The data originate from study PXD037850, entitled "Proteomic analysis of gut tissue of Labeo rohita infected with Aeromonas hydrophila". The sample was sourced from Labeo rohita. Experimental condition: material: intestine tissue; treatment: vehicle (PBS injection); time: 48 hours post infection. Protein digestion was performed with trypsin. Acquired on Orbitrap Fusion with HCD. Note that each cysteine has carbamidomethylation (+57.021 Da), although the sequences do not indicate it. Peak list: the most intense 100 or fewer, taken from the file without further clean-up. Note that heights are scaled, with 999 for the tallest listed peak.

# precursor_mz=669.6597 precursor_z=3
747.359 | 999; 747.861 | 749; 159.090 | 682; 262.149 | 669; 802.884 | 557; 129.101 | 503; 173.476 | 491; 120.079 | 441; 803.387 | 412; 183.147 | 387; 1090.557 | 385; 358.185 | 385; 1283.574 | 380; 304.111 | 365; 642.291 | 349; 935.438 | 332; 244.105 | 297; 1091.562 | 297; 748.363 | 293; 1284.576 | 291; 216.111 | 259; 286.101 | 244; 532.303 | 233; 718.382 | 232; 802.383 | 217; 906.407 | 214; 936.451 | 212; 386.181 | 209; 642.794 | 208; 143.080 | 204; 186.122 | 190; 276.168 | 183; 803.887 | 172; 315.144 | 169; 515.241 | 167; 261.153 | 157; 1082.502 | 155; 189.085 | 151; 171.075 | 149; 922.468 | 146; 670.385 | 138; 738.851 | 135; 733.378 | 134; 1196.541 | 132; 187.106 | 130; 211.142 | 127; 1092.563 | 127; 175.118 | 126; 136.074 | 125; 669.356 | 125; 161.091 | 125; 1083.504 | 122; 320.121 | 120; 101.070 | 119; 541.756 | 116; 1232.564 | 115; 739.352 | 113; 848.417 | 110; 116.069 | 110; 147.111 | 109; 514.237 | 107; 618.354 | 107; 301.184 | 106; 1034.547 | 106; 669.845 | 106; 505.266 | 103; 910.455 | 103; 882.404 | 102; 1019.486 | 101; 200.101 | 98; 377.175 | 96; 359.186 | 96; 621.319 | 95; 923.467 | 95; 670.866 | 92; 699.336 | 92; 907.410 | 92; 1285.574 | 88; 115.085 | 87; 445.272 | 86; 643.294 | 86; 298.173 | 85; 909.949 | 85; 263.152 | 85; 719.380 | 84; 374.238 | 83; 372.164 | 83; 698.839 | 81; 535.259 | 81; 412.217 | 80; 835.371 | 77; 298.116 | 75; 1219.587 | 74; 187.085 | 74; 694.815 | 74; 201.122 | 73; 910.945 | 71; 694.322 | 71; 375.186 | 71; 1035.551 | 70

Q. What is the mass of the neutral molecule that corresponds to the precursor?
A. 2005.957 Da, calculated as (m/z − 1.00728) × 3.

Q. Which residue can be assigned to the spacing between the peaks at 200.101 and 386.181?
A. A gap of 186.080 fits tryptophan (W), residue mass 186.079.

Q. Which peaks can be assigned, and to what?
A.
- y1 +R, 175.12
- y2 +S, 262.15
- y3 +D, 377.18
- y4 +K, 505.27
- y5 +I, 618.35
- y6 +D, 733.38
- y7 +D, 848.42
- y8 +S, 935.44
- y9 +F, 1082.50
- y9^2, 541.76
- y10 +N, 1196.54
- y11 +S, 1283.57
- y11^2, 642.29
- y12^2 +I, 698.84
- y13^2 +P, 747.36
- b2 +AA, 143.08
- b3 +G, 200.10
- b4 +W, 386.18
- b5 +Q, 514.24
- y6-H2O^2, 358.19
- y13-NH3^2, 738.85
- y14-H2O^2, 802.38
- y14-NH3^2, 802.88
- a2, 115.09
- internal PI-CO, 183.15
- internal IS, 201.12
- internal PI, 211.14
- internal GW-CO, 216.11
- internal GW, 244.11
- internal PIS, 298.17
- internal WQ, 315.14
- internal GWQ, 372.16
- internal PISN, 412.22
- immonium Q, 101.07
- immonium F, 120.08
- immonium W, 159.09
- y2 13C, 263.15
- y11^2 13C, 642.79
- y11^2 13C2, 643.29
- y12^2 13C, 699.34
- y13-NH3^2 13C, 739.35
- y13^2 13C, 747.86
- y13^2 13C2, 748.36
- y14-NH3^2 13C, 803.39
- y14-NH3^2 13C2, 803.89
- y9 13C, 1083.50
- y11 13C, 1284.58
- y11 13C2, 1285.57

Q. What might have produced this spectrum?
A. AAGWQPISNFSDDIKDSR
Est. probability: 0.99

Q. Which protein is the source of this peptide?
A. Plastin-1 (ROHU_014347, A0A498NV44), residues 281 to 298; number of other genes with the same peptide: 1.

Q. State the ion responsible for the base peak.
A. The ion y13^2 accounts for m/z 747.359: the last 13 residues (PISNFSDDIKDSR), charge 2+.

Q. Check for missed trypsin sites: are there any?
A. 1, namely after K15.